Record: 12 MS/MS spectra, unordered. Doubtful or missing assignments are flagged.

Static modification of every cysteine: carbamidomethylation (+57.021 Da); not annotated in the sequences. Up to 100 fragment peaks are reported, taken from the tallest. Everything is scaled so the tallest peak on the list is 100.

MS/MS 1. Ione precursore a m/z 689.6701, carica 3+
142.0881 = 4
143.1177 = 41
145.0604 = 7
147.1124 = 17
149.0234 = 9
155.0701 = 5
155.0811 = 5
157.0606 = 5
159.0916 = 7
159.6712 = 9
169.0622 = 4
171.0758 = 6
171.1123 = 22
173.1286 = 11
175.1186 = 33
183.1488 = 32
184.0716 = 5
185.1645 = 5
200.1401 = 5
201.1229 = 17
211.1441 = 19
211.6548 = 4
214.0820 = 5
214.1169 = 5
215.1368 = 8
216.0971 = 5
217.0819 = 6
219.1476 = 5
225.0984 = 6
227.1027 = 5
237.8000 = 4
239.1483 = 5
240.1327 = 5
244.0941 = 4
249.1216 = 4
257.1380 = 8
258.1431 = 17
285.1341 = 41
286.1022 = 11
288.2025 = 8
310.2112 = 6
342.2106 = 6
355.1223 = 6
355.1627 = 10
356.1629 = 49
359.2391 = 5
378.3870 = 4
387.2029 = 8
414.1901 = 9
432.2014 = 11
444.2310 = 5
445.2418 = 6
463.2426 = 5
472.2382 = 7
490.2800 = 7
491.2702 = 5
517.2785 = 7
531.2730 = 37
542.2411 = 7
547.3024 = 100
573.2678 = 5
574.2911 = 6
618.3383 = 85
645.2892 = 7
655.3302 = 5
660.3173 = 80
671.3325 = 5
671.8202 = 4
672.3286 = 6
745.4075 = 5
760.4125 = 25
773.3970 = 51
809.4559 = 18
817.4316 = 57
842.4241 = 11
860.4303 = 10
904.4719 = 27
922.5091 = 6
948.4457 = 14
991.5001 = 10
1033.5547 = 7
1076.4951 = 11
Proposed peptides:
1. HFFVELSTDSSGAAAGMALR (99%)
Bond coverage: 16 of 19
Order not shown by the fragments: H1-F2, T8-D9
Peak assignments: int(SG) = 145.0604, int(LS-28) = 173.1286, y1 = 175.1186, int(LS) = 201.1229, int(AAA) = 214.1169, int(SGA) = 216.0971, int(TD) = 217.0819, a2 = 257.1380, b2 = 285.1341, y2 = 288.2025, y3-17 = 342.2106, y3 = 359.2391, b6(2+) = 387.2029, b3-18 = 414.1901, b3 = 432.2014, b8-18(2+) = 472.2382, y4 = 490.2800, b4 = 531.2730, y5 = 547.3024, b10-18(2+) = 573.2678, y6 = 618.3383, b12-18(2+) = 645.2892, b5 = 660.3173, a6 = 745.4075, y8 = 760.4125, b6 = 773.3970, y9 = 817.4316, b7-18 = 842.4241, b7 = 860.4303, y10 = 904.4719, y11 = 991.5001, b9 = 1076.4951

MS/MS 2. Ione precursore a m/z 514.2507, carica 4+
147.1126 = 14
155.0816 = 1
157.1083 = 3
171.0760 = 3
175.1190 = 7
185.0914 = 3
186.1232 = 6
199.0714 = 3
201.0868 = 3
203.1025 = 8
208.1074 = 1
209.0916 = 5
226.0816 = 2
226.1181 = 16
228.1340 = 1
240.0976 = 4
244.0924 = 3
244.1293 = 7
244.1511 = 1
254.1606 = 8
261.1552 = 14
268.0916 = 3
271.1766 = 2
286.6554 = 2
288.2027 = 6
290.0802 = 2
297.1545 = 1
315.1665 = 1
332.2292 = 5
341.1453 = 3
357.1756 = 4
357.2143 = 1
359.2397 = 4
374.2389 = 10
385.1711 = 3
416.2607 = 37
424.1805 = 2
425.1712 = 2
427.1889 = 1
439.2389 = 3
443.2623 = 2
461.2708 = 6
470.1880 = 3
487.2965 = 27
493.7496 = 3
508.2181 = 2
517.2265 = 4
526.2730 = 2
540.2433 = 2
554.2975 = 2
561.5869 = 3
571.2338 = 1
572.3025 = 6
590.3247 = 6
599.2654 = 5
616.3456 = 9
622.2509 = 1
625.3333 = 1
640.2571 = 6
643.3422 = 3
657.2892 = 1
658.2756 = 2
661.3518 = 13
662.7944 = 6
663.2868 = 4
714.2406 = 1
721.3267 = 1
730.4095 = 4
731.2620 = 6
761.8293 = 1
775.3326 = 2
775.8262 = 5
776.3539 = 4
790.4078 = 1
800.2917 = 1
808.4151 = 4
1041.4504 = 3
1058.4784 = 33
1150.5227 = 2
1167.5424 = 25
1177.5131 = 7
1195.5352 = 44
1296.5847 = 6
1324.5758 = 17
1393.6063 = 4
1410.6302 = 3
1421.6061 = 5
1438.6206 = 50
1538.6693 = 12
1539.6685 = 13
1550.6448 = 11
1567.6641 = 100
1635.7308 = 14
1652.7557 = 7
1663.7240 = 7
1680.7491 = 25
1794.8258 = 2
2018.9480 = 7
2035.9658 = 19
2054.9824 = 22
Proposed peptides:
1. RPQGSTCRDHENELLNK (99%)
Bond coverage: 11 of 16
Order not shown by the fragments: R1-P2, Q3-G4, T6-D9
Peak assignments: y1 = 147.1126, int(EN-18) = 226.0816, int(PQ) = 226.1181, int(LN) = 228.1340, int(EN) = 244.0924, y2-17 = 244.1293, b2 = 254.1606, y2 = 261.1552, int(NEL) = 357.1756, y3-17 = 357.2143, y3 = 374.2389, b7-18(2+) = 385.1711, b4 = 439.2389, b5 = 526.2730, b11(2+) = 662.7944, y6 = 730.4095, b13-18(2+) = 775.3326, b13-17(2+) = 775.8262, b9-17 = 1041.4504, b9 = 1058.4784, a10 = 1167.5424, b10 = 1195.5352, a11 = 1296.5847, b11 = 1324.5758, y11-17 = 1410.6302, b12-17 = 1421.6061, b12 = 1438.6206, a13 = 1539.6685, b13-17 = 1550.6448, b13 = 1567.6641, a14 = 1652.7557, b14-17 = 1663.7240, b14 = 1680.7491

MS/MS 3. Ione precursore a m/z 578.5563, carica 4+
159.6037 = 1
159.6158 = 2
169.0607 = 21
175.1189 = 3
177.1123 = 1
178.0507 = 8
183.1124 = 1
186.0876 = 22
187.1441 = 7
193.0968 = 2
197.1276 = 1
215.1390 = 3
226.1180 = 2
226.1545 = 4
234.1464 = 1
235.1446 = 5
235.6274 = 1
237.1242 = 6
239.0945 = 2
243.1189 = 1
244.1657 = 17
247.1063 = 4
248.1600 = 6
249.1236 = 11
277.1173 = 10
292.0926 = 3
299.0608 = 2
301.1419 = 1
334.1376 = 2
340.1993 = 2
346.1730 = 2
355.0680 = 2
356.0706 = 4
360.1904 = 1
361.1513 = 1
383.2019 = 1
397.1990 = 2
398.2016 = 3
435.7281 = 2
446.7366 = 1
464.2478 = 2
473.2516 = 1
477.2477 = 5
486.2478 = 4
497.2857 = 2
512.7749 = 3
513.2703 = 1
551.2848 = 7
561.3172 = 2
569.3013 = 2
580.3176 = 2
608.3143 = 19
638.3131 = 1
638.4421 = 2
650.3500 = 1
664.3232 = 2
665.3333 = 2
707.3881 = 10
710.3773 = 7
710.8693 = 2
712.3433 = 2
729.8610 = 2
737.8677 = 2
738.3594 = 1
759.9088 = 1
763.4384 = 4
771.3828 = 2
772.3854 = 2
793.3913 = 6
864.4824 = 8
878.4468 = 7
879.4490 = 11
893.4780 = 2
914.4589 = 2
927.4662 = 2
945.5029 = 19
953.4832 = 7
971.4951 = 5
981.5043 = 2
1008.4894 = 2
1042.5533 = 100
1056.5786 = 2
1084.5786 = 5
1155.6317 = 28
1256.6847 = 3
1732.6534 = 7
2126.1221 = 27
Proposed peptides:
1. GQPREPQVYTLPPSRDELTK (90%)
Bond coverage: 9 of 19
Order not shown by the fragments: G1-Q2, P3-P6, P13-L18, T19-K20
Peak assignments: b2-17 = 169.0607, b2 = 186.0876, int(TL-28) = 187.1441, int(TL-18) = 197.1276, int(TL) = 215.1390, int(QP) = 226.1180, y2 = 248.1600, int(PRE) = 383.2019, b7(2+) = 397.1990, b8(2+) = 446.7366, y8-18(2+) = 464.2478, y8(2+) = 473.2516, y9-18(2+) = 512.7749, y9-17(2+) = 513.2703, int(PREPQ) = 608.3143, b6 = 665.3333, y12(2+) = 710.3773, y13(2+) = 759.9088, b7 = 793.3913, y8 = 945.5029, y9 = 1042.5533, y10 = 1155.6317, y11 = 1256.6847, y18 = 2126.1221

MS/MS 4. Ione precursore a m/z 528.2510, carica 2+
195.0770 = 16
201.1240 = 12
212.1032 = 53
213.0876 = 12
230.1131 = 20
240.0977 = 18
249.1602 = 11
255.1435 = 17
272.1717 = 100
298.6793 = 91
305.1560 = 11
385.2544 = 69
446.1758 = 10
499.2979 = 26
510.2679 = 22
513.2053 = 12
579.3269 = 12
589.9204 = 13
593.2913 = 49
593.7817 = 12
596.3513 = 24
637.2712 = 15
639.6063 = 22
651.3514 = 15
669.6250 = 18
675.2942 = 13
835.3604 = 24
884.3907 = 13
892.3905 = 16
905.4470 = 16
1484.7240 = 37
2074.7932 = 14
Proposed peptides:
1. [Gln->pyro-Glu]-QTYFGGFPR (90%)
Bond coverage: 3 of 8
Order not shown by the fragments: Q1-T2, Y3-G6, P8-R9
Peak assignments: b2-18 = 195.0770, b2 = 213.0876, y2-17 = 255.1435, y2 = 272.1717, b6 = 637.2712

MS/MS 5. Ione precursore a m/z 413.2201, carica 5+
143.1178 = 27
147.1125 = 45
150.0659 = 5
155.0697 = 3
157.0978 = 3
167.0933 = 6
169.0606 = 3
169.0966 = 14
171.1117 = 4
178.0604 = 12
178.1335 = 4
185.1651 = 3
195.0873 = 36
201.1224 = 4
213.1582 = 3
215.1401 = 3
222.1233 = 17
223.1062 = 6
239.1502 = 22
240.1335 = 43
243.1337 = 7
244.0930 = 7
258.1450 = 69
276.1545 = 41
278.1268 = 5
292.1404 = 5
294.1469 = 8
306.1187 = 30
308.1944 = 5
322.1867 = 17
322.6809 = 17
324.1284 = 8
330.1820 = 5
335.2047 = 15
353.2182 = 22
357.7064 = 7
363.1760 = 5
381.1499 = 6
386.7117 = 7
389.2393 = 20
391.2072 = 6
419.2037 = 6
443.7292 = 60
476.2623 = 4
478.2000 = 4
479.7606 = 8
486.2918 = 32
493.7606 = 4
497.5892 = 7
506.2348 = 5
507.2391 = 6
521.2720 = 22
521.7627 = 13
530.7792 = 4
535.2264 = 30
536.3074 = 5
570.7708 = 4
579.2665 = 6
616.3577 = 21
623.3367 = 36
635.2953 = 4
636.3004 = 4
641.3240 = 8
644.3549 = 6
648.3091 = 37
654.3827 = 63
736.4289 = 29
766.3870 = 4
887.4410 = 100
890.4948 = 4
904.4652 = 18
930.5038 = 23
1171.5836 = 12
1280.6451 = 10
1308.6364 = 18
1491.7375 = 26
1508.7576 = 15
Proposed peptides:
1. QKLGPHAGDVEGHLSFLEK (90%)
Bond coverage: 8 of 18
Order not shown by the fragments: Q1-D9, V10-E11, G12-H13
Peak assignments: int(LG-28) = 143.1178, y1 = 147.1125, int(GH-28) = 167.0933, int(LG) = 171.1117, int(GH) = 195.0873, int(LS) = 201.1224, int(LE-28) = 215.1401, b2-18 = 239.1502, b2-17 = 240.1335, int(LE) = 243.1337, int(AGD) = 244.0930, y2-18 = 258.1450, y2 = 276.1545, int(GPH) = 292.1404, int(EGH-18) = 306.1187, b6-18(2+) = 322.1867, b6-17(2+) = 322.6809, int(EGH) = 324.1284, b3-17 = 353.2182, b7-18(2+) = 357.7064, int(GPHA) = 363.1760, int(HAGD) = 381.1499, b8-17(2+) = 386.7117, y3 = 389.2393, b9-18(2+) = 443.7292, b10-17(2+) = 493.7606, y9-18(2+) = 521.2720, y9-17(2+) = 521.7627, y4 = 536.3074, y5 = 623.3367, b6-17 = 644.3549, y6 = 736.4289, b9-17 = 887.4410, b9 = 904.4652, y8 = 930.5038, b12-18 = 1171.5836, b13-18 = 1308.6364, b15-18 = 1508.7576

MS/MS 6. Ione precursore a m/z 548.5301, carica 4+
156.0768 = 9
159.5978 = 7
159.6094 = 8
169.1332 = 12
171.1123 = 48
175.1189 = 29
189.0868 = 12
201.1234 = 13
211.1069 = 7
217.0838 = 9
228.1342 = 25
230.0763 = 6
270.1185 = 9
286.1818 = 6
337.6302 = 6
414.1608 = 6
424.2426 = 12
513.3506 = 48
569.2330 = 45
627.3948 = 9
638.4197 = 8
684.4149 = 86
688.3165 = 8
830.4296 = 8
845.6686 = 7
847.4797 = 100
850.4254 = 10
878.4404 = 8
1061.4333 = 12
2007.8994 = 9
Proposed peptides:
1. AVSEKEVDSGNDIYGNPIKR (90%)
Bond coverage: 6 of 19
Order not shown by the fragments: A1-V2, S3-I13, P17-K19
Peak assignments: b2 = 171.1123, y1 = 175.1189, int(SE-28) = 189.0868, int(SE) = 217.0838, int(ND) = 230.0763, y7(2+) = 424.2426, y4 = 513.3506, y5 = 627.3948, y6 = 684.4149, y7 = 847.4797

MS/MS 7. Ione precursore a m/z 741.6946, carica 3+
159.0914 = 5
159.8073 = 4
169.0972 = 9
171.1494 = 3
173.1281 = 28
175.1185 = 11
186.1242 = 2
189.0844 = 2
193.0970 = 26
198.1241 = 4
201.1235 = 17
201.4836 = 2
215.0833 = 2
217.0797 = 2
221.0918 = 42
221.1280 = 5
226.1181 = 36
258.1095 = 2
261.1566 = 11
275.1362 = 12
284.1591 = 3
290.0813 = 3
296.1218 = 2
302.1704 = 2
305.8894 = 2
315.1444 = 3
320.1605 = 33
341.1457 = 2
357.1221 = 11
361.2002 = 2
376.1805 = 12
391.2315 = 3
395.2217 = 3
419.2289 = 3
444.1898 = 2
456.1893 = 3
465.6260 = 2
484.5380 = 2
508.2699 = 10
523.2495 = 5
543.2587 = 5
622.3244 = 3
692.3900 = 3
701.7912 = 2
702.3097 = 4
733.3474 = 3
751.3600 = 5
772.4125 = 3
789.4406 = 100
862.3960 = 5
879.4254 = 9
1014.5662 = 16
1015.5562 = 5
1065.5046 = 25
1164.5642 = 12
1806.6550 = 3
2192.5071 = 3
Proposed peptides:
1. TVTFQCEATGNPQPAIFWR (90%)
Bond coverage: 8 of 18
Order not shown by the fragments: T1-V2, F4-N11, P12-Q13, A15-I16
Peak assignments: Imm-W = 159.0914, a2 = 173.1281, y1 = 175.1185, b2 = 201.1235, b3-18 = 284.1591, b3 = 302.1704, y2 = 361.2002, y6(2+) = 395.2217, y3 = 508.2699, y5 = 692.3900, y6-17 = 772.4125, y6 = 789.4406, y8 = 1014.5662

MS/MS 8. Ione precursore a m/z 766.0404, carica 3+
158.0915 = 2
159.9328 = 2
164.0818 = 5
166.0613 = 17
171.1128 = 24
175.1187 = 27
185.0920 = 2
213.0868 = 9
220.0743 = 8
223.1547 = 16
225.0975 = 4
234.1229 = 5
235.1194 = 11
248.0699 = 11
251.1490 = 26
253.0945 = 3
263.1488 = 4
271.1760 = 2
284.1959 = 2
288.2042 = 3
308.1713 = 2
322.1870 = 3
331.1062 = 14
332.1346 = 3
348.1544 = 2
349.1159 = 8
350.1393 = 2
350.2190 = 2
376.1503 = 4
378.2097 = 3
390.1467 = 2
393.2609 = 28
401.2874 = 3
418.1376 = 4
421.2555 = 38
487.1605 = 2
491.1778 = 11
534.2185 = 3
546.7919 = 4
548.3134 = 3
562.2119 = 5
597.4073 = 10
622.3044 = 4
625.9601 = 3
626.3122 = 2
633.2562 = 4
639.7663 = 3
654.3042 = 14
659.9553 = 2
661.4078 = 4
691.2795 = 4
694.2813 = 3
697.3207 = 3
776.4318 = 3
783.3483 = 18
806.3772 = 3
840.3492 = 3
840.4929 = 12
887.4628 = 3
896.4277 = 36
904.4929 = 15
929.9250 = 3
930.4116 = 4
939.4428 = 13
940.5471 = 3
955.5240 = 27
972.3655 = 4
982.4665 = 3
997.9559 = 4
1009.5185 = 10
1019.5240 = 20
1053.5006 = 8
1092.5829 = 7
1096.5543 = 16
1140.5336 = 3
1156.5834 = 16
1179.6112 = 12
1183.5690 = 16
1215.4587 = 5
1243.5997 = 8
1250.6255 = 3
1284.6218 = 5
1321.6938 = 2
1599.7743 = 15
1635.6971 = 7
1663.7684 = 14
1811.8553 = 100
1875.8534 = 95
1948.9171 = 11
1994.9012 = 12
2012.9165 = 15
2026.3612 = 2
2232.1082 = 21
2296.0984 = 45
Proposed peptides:
1. AVIHPDYDAASHDQDIM[Oxidation]LLR (99%)
Bond coverage: 15 of 19
Order not shown by the fragments: A1-V2, P5-D6, Y7-A9
Peak assignments: y1-17 = 158.0915, b2 = 171.1128, y1 = 175.1187, y2-17 = 271.1760, b3 = 284.1959, y2 = 288.2042, b6-18(2+) = 308.1713, int(VIH) = 350.2190, int(PDY) = 376.1503, a4 = 393.2609, y3 = 401.2874, b4 = 421.2555, int(PDYD) = 491.1778, y4 = 548.3134, int(PDYDA) = 562.2119, y5-64 = 597.4073, y10(2+) = 622.3044, int(PDYDAA) = 633.2562, y5 = 661.4078, y6 = 776.4318, y7-64 = 840.4929, y7-17 = 887.4628, y7 = 904.4929, y16-17(2+) = 929.9250, y8-64 = 955.5240, b9 = 982.4665, y17-18(2+) = 997.9559, y8 = 1019.5240, b10 = 1053.5006, y9-64 = 1092.5829, b11 = 1140.5336, y9 = 1156.5834, y10-64 = 1179.6112, y10 = 1243.5997, y12-64 = 1321.6938, y14-64 = 1599.7743, b15 = 1635.6971, y14 = 1663.7684, y16-64 = 1811.8553, y16 = 1875.8534, y17-64 = 1948.9171, y17-18 = 1994.9012, y17 = 2012.9165, precursor = 2296.0984

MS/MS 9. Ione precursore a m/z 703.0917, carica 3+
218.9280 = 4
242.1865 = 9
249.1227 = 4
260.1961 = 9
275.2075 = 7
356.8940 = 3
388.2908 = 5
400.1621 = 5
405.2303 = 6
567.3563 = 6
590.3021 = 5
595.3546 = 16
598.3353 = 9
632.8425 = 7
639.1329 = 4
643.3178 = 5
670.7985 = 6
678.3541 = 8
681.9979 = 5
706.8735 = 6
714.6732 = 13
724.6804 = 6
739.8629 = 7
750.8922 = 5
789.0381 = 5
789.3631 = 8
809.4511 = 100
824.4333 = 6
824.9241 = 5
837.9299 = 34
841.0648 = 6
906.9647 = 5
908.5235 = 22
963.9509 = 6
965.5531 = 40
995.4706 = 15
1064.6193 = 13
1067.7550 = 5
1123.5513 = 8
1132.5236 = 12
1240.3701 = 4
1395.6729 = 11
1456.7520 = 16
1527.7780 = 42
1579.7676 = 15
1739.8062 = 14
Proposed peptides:
1. RVQGTPVASKLQVLVGDVLK (60%)
Peak assignments: y2-18 = 242.1865, y2 = 260.1961, b8(2+) = 405.2303, b8 = 809.4511

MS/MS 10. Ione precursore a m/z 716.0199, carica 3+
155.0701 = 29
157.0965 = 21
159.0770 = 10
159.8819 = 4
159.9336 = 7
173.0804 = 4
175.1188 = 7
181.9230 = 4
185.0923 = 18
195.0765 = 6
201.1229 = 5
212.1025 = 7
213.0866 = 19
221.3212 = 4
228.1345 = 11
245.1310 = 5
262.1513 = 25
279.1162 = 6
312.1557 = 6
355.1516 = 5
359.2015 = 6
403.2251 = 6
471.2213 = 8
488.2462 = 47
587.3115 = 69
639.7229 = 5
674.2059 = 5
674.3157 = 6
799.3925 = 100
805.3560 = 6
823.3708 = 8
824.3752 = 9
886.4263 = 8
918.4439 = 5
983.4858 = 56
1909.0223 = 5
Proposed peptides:
1. TGLSDAFMILNPSPDVPESR (90%)
Bond coverage: 9 of 19
Order not shown by the fragments: T1-G2, L3-M8, I9-N11, P14-D15, P17-E18
Peak assignments: int(PS-28) = 157.0965, b2 = 159.0770, y1 = 175.1188, int(PS) = 185.0923, int(LS) = 201.1229, int(NP) = 212.1025, int(PD) = 213.0866, int(LN) = 228.1345, int(MI) = 245.1310, y2 = 262.1513, int(FM) = 279.1162, int(PDV) = 312.1557, y4-17 = 471.2213, y4 = 488.2462, y5 = 587.3115, b7-18 = 674.3157, y7 = 799.3925, b8-18 = 805.3560, b8 = 823.3708, b8 isotope = 824.3752, y8 = 886.4263, b9-18 = 918.4439, y9 = 983.4858

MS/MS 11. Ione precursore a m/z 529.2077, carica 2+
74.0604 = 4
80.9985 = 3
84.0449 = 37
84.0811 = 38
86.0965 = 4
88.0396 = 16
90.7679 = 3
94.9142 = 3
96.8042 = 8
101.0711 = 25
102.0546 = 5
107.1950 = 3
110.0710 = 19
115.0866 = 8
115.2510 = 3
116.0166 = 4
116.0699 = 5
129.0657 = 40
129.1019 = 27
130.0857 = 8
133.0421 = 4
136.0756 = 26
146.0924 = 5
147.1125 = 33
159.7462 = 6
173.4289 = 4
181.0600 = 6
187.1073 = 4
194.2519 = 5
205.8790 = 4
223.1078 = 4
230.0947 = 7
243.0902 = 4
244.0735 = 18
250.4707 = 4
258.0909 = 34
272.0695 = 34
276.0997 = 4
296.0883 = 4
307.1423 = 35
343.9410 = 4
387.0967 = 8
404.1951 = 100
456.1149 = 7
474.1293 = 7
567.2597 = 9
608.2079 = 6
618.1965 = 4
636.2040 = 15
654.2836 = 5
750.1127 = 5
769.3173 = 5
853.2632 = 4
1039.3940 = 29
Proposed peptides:
1. QCDSYPCK (99%)
Bond coverage: 6 of 7
Order not shown by the fragments: Q1-C2
Peak assignments: Imm-Q-17 = 84.0449, Imm-K-17 = 84.0811, Imm-D = 88.0396, a1 = 101.0711, y1-18 = 129.1019, y1-17 = 130.0857, Imm-C(cam) = 133.0421, Imm-Y = 136.0756, y1 = 147.1125, int(PC-28) = 230.0947, int(PC) = 258.0909, b2-17 = 272.0695, y2 = 307.1423, b3-17 = 387.0967, y3 = 404.1951, b4-17 = 474.1293, y4 = 567.2597, b5-18 = 636.2040, y5 = 654.2836, y6 = 769.3173

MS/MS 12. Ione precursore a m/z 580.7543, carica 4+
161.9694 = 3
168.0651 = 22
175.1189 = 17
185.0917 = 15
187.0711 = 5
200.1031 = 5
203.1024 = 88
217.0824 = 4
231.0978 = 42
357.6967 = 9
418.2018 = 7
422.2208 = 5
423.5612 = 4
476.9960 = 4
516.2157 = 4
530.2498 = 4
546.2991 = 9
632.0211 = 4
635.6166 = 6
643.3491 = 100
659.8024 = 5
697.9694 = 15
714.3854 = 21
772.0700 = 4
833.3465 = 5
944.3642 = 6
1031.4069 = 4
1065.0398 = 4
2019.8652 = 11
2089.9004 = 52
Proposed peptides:
1. TEADEDRGQGDSSEEAPKQDR (90%)
Bond coverage: 9 of 20
Order not shown by the fragments: T1-E2, A3-Q9, G10-S12, S13-E14, Q19-D20
Peak assignments: y1 = 175.1189, int(AD) = 187.0711, a2 = 203.1024, int(SE) = 217.0824, b2 = 231.0978, y6(2+) = 357.6967, y3 = 418.2018, y7(2+) = 422.2208, y9(2+) = 530.2498, y4 = 546.2991, y5 = 643.3491, y12(2+) = 659.8024, y6 = 714.3854, y19 = 2089.9004

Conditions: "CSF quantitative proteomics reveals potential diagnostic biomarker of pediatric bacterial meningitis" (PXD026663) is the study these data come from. Organism of origin: Homo sapiens. Peptides were produced with trypsin as the protease. Recorded on Q Exactive. Multiply charged fragments may be listed at their singly charged m/z, since the data were charge-deconvoluted.